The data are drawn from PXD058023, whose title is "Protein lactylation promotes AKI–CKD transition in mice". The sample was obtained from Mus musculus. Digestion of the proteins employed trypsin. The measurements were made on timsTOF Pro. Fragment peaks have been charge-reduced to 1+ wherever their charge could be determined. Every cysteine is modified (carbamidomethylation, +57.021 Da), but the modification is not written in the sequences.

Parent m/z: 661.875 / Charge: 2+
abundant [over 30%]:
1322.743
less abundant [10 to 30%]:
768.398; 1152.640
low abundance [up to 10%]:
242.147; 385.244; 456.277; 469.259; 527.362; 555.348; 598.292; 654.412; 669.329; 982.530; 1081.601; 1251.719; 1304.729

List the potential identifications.
AVAVK(+86.04)VAEGQHK
Assignment confidence: 90%
Next best: -

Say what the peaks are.
y(4) 469.259 | y(5) 598.292 | y(6) 669.329 | y(7) 768.398 | y(8) 982.530 | y(9) 1081.601 | y(10) 1152.640 | y(11) 1251.719 | b(3) 242.147 | b(5) 555.348 | b(6) 654.412 | parent 1322.743 | internal AVK(+86.04) 385.244

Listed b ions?
b3, b5 and b6.